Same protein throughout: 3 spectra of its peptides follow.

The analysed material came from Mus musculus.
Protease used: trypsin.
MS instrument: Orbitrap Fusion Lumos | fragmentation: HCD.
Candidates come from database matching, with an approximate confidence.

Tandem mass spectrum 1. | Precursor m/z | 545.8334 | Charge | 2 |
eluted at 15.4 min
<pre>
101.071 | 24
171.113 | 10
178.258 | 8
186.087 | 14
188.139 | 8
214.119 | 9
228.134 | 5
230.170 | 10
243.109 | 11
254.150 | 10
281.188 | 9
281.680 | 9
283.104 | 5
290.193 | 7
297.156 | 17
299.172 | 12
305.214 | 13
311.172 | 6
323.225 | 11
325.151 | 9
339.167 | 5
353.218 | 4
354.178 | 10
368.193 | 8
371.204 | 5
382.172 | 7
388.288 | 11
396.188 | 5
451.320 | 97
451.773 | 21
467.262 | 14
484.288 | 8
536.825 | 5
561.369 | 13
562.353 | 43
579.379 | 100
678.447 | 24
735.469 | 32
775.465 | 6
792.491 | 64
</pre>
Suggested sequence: LGQGGVQK(+304.21) (99%)
Annotation: 101.071 Imm-Q, 171.113 b2, 186.087 GQ internal, 214.119 GGV internal, 228.134 VQ internal, 243.109 GQG internal, 299.172 b3, 305.214 whole tag, 339.167 b4-NH3, 396.188 b5-NH3, 451.320 y1, 536.825 p-H2O 2+, 561.369 y2-H2O, 562.353 y2-NH3, 579.379 y2, 678.447 y3, 735.469 y4, 775.465 y5-NH3, 792.491 y5

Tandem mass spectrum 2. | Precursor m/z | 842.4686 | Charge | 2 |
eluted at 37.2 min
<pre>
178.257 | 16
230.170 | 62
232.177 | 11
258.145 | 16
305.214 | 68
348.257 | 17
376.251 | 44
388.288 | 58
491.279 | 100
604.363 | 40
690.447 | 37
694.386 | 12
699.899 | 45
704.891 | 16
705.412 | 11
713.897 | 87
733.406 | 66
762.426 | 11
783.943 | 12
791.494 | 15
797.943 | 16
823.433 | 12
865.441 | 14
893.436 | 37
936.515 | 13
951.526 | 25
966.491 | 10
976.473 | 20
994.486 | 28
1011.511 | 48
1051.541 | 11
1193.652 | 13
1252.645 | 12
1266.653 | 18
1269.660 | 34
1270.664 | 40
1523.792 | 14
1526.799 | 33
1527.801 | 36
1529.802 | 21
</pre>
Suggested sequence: (+304.21)-ADLEC(+57.02)TK(+304.21)PAA (99%)
Annotation: 258.145 y3, 305.214 whole tag, 348.257 a1, 376.251 b1, 491.279 b2, 604.363 b3, 690.447 y4, 694.386 C(+57.02)TK(+304.21) internal, 704.891 b7-H2O 2+, 705.412 a4, 713.897 b7 2+, 733.406 b4, 762.426 b8 2+, 791.494 y5, 797.943 b9 2+, 823.433 EC(+57.02)TK(+304.21) internal, 865.441 a5, 893.436 b5, 951.526 y6, 966.491 a6, 976.473 b6-H2O, 994.486 b6, 1193.652 y8

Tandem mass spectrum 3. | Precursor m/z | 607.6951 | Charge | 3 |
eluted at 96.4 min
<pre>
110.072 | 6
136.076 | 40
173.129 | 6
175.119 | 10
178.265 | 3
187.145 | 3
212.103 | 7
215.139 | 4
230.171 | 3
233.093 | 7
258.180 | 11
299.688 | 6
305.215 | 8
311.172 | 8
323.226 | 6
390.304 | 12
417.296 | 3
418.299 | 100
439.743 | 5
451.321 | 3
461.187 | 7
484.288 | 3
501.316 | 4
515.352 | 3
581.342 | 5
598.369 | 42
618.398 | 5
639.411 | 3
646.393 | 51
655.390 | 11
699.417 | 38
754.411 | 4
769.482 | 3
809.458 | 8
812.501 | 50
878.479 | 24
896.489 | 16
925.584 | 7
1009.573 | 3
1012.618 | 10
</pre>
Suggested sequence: (+304.21)-IPMYSIITPNVLR (99%)
Annotation: 136.076 Imm-Y, 175.119 y1, 187.145 IT-CO internal, 212.103 PN internal, 215.139 IT internal, 299.688 y5 2+, 305.215 whole tag, 311.172 PNV internal, 390.304 a1, 418.299 b1, 484.288 y4-NH3, 501.316 y4, 515.352 b2, 581.342 y5-NH3, 598.369 y5, 618.398 a3, 646.393 b3, 699.417 y6, 809.458 b4, 812.501 y7, 878.479 b5-H2O, 896.489 b5, 925.584 y8, 1009.573 b6, 1012.618 y9

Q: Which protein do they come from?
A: Complement C3 (C3, P01027).